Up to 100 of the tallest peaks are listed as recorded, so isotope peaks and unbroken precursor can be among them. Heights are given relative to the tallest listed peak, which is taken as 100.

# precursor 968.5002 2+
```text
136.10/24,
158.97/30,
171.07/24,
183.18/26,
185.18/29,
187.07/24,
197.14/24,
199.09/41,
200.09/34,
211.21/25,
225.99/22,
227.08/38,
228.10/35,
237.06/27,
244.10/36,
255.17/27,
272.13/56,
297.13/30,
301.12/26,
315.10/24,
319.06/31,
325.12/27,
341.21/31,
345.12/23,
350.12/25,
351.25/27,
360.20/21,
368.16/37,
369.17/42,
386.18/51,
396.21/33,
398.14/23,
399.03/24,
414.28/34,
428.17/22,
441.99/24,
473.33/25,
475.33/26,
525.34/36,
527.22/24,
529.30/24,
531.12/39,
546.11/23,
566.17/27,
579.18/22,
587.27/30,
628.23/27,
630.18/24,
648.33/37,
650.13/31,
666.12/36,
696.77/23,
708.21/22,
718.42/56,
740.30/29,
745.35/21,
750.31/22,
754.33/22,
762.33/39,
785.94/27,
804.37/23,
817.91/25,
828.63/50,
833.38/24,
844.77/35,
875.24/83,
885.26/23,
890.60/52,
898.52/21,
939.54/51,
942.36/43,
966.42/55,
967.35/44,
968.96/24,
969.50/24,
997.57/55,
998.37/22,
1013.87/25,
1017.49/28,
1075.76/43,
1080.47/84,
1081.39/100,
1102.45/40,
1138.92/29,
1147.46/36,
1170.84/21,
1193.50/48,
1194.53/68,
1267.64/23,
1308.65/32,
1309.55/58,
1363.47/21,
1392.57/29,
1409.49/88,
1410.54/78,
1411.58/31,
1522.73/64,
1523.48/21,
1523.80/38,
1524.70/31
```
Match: SVGGIITDINGFNYVNPR (0.99)
Protein: Photosystem II CP43 reaction center protein (psbC, Q118V6); Location: 392-409; Taxon: Trichodesmium erythraeum; Precursor neutral mass: 1934.986 Da; Cleavage: one end was not made by the enzyme
Peak assignments:
ion	m/z
Imm-Y	136.10
a2	158.97
b2	187.07
b3-H2O	225.99
b3	244.10
y2	272.13
b4	301.12
y3-H2O	368.16
y3	386.18
b5-H2O	396.21
b5	414.28
b6	527.22
b7	628.23
y5	648.33
y6-NH3	745.35
y6	762.33
y8	966.42
y9	1080.47
y10	1193.50
y11	1308.65
y12-NH3	1392.57
y12	1409.49
y12 isotope	1410.54
y13	1522.73

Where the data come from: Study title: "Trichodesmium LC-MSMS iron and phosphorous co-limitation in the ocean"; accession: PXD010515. The sample was obtained from Trichodesmium erythraeum IMS101. Sample details: strain: IMS101. Proteins were subjected to digestion with trypsin. Spectra from Orbitrap Fusion. The fragment scans are low resolution (about ±0.5 m/z).